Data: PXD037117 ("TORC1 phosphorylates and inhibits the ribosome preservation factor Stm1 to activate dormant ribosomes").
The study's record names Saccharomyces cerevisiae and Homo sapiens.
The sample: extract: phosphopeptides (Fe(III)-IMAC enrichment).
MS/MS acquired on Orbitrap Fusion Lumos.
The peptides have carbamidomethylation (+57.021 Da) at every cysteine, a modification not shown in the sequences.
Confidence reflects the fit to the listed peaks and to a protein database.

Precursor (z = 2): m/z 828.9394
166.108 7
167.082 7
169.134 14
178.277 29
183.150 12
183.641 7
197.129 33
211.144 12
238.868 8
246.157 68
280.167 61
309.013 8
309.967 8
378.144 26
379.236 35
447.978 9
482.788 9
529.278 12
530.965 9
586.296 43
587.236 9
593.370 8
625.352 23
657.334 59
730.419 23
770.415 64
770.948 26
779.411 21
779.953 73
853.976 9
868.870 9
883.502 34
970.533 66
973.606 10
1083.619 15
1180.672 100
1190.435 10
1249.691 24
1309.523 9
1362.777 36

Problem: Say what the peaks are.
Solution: 246.157: y2; 529.278: y5; 586.296: y6; 657.334: y7; 770.415: y8; 883.502: y9; 970.533: y10; 1083.619: y11; 1180.672: y12; 779.411: y15 2+; 197.129: b2; 1249.691: y13-H3PO4; 625.352: y13-H3PO4 2+; 1362.777: y14-H3PO4; 730.419: y15-H3PO4 2+; 379.236: b4-H3PO4; 973.606: b10-H3PO4; 169.134: a2; 779.953: parent-H3PO4 2+; 183.150: internal PL-CO; 211.144: internal PL; 378.144: internal PLS[+79.9663]

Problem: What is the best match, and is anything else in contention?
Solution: VPLS[+79.9663]PLSLLAGPADAR
Estimated confidence: secure
Competing matches: n/a